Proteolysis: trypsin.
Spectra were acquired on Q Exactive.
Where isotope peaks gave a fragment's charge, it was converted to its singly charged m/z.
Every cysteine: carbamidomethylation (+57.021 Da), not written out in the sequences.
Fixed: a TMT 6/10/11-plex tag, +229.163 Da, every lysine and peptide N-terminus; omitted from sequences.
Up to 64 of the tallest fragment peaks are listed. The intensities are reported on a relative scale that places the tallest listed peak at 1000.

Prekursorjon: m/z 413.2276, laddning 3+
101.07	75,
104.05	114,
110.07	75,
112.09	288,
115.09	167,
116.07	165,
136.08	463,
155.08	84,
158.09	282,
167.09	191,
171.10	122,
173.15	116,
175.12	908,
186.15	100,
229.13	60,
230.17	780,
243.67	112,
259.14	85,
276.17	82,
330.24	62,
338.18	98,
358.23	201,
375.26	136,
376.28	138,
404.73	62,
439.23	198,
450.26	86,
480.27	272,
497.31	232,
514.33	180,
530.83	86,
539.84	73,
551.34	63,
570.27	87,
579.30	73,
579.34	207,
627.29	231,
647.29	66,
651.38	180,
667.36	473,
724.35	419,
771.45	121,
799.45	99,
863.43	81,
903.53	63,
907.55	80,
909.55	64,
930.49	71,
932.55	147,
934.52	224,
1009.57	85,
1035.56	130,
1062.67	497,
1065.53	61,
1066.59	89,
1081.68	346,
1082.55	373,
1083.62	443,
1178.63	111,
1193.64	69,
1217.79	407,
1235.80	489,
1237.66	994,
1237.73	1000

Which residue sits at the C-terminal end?
Arginine, R.

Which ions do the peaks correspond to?
101.07 (Q immonium), 104.05 (M immonium), 112.09 (R-NH3 immonium), 136.08 (Y immonium), 158.09 (y1-NH3), 175.12 (y1), 230.17 (intact tag), 259.14 (y2-NH3), 276.17 (y2), 330.24 (a1), 358.23 (b1), 439.23 (y3), 497.31 (b2-NH3), 514.33 (b2), 570.27 (y4), 627.29 (y5), 651.38 (b4-NH3), 724.35 (y6), 771.45 (a5), 799.45 (b5), 863.43 (y7-NH3)

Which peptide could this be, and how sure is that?
#1 QRPGMYTR [99%]

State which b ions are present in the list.
b1, b2 and b5.

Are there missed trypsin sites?
Missed sites: 0.

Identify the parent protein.
DNA topoisomerase 4 subunit B (parE, Q0K8C2), residues 24 to 31.